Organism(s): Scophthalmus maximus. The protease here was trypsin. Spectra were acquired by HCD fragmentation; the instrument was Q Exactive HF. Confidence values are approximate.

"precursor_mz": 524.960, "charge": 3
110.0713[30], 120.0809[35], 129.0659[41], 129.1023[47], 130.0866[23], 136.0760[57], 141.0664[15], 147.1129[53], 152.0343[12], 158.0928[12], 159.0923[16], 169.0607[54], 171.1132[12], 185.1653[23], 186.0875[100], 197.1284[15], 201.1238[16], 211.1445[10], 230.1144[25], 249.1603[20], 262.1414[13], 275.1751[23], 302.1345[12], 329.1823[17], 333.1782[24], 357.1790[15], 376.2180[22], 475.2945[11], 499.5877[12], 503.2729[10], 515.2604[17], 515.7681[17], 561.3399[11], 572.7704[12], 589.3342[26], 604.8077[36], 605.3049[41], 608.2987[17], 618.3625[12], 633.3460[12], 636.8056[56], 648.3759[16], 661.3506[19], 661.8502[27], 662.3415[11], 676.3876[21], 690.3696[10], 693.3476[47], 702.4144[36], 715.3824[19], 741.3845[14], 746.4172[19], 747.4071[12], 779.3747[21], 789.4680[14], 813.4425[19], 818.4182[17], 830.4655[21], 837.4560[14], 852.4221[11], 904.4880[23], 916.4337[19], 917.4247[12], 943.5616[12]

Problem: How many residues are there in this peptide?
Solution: Number of residues: 14.

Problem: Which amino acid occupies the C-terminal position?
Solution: Lysine (K).

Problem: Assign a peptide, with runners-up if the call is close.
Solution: VSDLSQLQLNVTQK
Assignment confidence: 0.99

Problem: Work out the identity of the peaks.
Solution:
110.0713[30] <none>, 120.0809[35] <none>, 129.0659[41] <none>, 129.1023[47] <y1-H2O>, 130.0866[23] <y1-NH3>, 136.0760[57] <none>, 141.0664[15] <none>, 147.1129[53] <y1>, 152.0343[12] <none>, 158.0928[12] <none>, 159.0923[16] <none>, 169.0607[54] <none>, 171.1132[12] <none>, 185.1653[23] <none>, 186.0875[100] <none>, 197.1284[15] <none>, 201.1238[16] <none>, 211.1445[10] <none>, 230.1144[25] <none>, 249.1603[20] <none>, 262.1414[13] <none>, 275.1751[23] <y2>, 302.1345[12] <b3>, 329.1823[17] <none>, 333.1782[24] <none>, 357.1790[15] <none>, 376.2180[22] <y3>, 475.2945[11] <y4>, 499.5877[12] <none>, 503.2729[10] <none>, 515.2604[17] <none>, 515.7681[17] <none>, 561.3399[11] <none>, 572.7704[12] <none>, 589.3342[26] <y5>, 604.8077[36] <none>, 605.3049[41] <none>, 608.2987[17] <none>, 618.3625[12] <none>, 633.3460[12] <none>, 636.8056[56] <none>, 648.3759[16] <none>, 661.3506[19] <none>, 661.8502[27] <none>, 662.3415[11] <none>, 676.3876[21] <none>, 690.3696[10] <none>, 693.3476[47] <none>, 702.4144[36] <y6>, 715.3824[19] <none>, 741.3845[14] <none>, 746.4172[19] <none>, 747.4071[12] <none>, 779.3747[21] <none>, 789.4680[14] <none>, 813.4425[19] <y7-NH3>, 818.4182[17] <none>, 830.4655[21] <y7>, 837.4560[14] <none>, 852.4221[11] <none>, 904.4880[23] <none>, 916.4337[19] <none>, 917.4247[12] <none>, 943.5616[12] <y8>

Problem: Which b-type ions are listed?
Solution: b3.

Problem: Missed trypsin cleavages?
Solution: None.